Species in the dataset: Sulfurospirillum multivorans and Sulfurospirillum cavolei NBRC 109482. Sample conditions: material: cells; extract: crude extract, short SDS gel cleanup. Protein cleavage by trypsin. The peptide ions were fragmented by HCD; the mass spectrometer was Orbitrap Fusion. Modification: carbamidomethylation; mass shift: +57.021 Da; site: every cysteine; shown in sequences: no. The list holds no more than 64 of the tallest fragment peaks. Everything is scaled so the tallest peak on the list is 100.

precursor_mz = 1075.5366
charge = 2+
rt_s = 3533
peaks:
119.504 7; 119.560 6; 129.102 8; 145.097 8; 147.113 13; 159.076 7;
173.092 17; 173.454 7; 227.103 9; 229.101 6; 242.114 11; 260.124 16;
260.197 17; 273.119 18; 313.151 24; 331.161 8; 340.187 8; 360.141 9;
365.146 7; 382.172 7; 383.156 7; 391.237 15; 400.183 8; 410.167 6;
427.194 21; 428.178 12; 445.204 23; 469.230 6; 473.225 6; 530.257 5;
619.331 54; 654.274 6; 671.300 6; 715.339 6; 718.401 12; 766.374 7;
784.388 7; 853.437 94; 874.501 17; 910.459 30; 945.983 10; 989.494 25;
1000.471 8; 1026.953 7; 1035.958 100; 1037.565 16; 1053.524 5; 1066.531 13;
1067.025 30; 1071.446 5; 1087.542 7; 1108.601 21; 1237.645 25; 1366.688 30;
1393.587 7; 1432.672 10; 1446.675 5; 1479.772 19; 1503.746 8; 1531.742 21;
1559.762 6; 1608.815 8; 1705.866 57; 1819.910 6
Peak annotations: 147.113 (y1), 260.197 (y2), 391.237 (y3), 619.331 (y5), 718.401 (y6), 874.501 (y7), 1037.565 (y8), 1108.601 (y9), 1237.645 (y10), 1366.688 (y11), 1479.772 (y12), 1608.815 (y13), 1705.866 (y14), 853.437 (y14^2), 1819.910 (y15), 910.459 (y15^2), 945.983 (y16^2), 989.494 (y17^2), 173.092 (b2), 260.124 (b3), 331.161 (b4), 445.204 (b5), 671.300 (b7), 784.388 (b8), 1432.672 (b13), 1531.742 (b14), 766.374 (b14^2), 129.102 (y1-H2O), 242.114 (b3-H2O), 313.151 (b4-H2O), 427.194 (b5-H2O), 428.178 (b5-NH3), 654.274 (b7-NH3), 145.097 (a2), 1503.746 (a14), 1066.531 (parent-H2O^2), 1067.025 (parent-NH3^2), 159.076 (internal-AS), 227.103 (internal-PE), 229.101 (internal-PM), 273.119 (internal-SAN), 340.187 (internal-PEL), 360.141 (internal-PMM), 469.230 (internal-PELE), 473.225 (internal-PMML)
Candidate: TASANPELEEAYRVPMMLK
How sure: 0.99
Modifications: none | Formula: C93H152N24O30S2 | Monoisotopic mass: 2149.0548 Da | Intensity explained: 78% | Bond coverage: 16 of 18 | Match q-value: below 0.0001 | Measured neutral mass: 2149.059 Da